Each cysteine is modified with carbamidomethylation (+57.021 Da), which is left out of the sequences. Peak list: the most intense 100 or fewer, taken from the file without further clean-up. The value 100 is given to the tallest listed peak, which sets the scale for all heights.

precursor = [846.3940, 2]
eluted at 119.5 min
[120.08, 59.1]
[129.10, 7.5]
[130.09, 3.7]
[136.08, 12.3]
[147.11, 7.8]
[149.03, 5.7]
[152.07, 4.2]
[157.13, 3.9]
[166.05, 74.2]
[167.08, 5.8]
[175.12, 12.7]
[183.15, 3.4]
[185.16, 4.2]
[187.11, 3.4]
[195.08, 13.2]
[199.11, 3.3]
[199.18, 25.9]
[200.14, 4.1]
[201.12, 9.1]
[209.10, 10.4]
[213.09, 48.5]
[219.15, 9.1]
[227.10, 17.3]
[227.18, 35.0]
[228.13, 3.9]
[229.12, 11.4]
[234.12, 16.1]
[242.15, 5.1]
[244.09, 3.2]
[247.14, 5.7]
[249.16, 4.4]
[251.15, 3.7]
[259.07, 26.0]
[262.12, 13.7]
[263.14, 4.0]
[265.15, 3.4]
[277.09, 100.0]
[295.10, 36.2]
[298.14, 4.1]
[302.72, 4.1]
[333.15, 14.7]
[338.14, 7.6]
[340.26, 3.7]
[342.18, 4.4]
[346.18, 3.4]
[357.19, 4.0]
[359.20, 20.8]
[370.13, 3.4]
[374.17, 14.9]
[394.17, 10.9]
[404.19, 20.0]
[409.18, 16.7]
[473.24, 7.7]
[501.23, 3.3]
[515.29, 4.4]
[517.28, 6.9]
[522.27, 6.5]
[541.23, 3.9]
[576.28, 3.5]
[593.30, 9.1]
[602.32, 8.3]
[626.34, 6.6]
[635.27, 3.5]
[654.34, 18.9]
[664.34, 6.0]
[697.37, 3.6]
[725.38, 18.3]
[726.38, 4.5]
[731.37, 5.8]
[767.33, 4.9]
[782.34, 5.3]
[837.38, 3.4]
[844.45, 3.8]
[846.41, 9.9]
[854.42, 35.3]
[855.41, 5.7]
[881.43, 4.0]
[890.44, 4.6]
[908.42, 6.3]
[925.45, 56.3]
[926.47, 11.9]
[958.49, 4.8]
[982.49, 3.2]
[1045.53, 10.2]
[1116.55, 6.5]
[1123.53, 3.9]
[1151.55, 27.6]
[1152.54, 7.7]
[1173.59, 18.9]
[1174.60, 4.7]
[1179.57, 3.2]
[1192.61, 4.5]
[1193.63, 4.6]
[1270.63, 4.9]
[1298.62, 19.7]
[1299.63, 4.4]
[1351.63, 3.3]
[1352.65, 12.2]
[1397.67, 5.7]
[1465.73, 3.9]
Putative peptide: NFAAIHAEAPEFVEM(+15.99)
Assignment confidence: very high
Modifications: oxidation on M15
Formula: C76H110N18O24S
Theoretical neutral mass: 1690.7661 Da
Precursor error: +4.3 ppm
Matched intensity: 60%
Backbone bonds with an ion: 12 of 14
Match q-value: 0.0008
Protein's organism: Caenorhabditis elegans
Observed mass: 1690.773 Da
Order taken from the database: N1-F2, P10-E11
Assigned peaks:
* 277.09 = y2-18
* 166.05 = y1
* 120.08 = imm F
* 925.45 = b9
* 295.10 = y2
* 854.42 = b8
* 1151.55 = b11
* 404.19 = b4
* 1298.62 = b12
* 654.34 = b6
* 725.38 = b7
* 227.10 = PE internal
* 409.18 = HAEA internal
* 234.12 = a2
* 374.17 = PEF internal
* 333.15 = b3
* 262.12 = b2
* 926.47 = b9 iso1
* 229.12 = VE internal
* 394.17 = y3
* 209.10 = HA internal
* 201.12 = VE-28 internal
* 219.15 = FV-28 internal
* 473.24 = PEFV internal
* 338.14 = HAE internal
* 517.28 = b5
* 626.34 = a6
* 908.42 = b9-17
* 1397.67 = b13
* 247.14 = FV internal
* 1270.63 = a12
* 767.33 = y6
* 726.38 = b7 iso1
* 1299.63 = b12 iso1
* 298.14 = EAP internal
* 541.23 = y4
* 251.15 = IH internal
* 697.37 = a7
* 576.28 = b11^2+
* 837.38 = precursor-18^2+
* 199.11 = PE-28 internal

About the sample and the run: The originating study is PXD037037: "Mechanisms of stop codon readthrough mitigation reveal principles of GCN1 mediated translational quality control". The study covers Caenorhabditis elegans and Homo sapiens. The proteins were cleaved with trypsin. These are HCD spectra acquired on Q Exactive HF.